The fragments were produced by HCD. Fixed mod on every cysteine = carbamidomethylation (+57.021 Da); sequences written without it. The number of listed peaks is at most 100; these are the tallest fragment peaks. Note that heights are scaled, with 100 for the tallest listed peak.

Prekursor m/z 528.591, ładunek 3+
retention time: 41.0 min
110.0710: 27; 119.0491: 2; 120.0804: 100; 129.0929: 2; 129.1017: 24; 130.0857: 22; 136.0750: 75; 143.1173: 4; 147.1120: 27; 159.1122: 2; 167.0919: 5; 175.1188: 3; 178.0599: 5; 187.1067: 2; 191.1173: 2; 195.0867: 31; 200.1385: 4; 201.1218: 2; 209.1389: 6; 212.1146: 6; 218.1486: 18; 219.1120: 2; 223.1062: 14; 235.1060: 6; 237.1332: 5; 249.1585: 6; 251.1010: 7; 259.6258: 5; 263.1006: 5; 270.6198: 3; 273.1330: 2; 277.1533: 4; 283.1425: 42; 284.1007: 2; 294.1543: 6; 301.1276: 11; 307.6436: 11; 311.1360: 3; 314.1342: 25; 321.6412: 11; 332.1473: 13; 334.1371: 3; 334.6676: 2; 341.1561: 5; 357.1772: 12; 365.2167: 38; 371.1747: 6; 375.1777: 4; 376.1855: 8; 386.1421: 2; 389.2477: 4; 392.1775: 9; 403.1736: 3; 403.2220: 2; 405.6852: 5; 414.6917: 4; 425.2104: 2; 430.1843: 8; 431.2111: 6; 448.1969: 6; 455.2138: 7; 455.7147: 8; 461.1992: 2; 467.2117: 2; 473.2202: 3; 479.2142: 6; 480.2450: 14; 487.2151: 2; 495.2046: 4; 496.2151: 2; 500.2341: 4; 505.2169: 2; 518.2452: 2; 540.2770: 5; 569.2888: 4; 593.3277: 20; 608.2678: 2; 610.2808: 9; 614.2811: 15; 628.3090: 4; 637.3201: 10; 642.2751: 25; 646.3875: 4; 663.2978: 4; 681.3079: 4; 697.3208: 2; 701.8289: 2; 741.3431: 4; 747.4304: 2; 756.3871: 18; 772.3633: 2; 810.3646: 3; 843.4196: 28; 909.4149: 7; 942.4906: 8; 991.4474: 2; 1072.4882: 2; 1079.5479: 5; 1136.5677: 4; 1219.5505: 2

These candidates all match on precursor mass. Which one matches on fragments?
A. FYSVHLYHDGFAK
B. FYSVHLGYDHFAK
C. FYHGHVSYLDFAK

FYHGHVSYLDFAK, candidate C. Matches among the b and y ions: 7 for A, 7 for B and 22 for C.

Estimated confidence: firm, 99%
Assignments:
ion	m/z
immonium H	110.0710
immonium F	120.0804
y1-H2O	129.1017
y1-NH3	130.0857
immonium Y	136.0750
y1	147.1120
int(VS-CO)	159.1122
int(HG-CO)	167.0919
int(VS)	187.1067
int(FA-CO)	191.1173
int(HG)	195.0867
y2-H2O	200.1385
y2-NH3	201.1218
int(HV-CO)	209.1389
y2	218.1486
int(FA)	219.1120
int(SY-CO)	223.1062
int(DF-CO)	235.1060
int(HV)	237.1332
int(YL-CO)	249.1585
int(SY)	251.1010
int(DF)	263.1006
int(YH-CO)	273.1330
int(YL)	277.1533
a2	283.1425
int(GHV)	294.1543
int(YH)	301.1276
b2	311.1360
b5++	321.6412
int(HGH)	332.1473
int(DFA)	334.1371
y3	365.2167
b6++	371.1747
int(LDF)	376.1855
int(YLD)	392.1775
b7-H2O++	405.6852
b7++	414.6917
y11+++	425.2104
b3-H2O	430.1843
int(HGHV)	431.2111
b3	448.1969
int(SYLD)	479.2142
y4	480.2450
int(YHGH)	495.2046
b4	505.2169
y9++	540.2770
y5	593.3277
b10++	610.2808
a5	614.2811
y11-H2O++	628.3090
y11++	637.3201
b5	642.2751
b6	741.3431
y6	756.3871
b7-H2O	810.3646
y7	843.4196
y8	942.4906
y9	1079.5479
y10	1136.5677
b10	1219.5505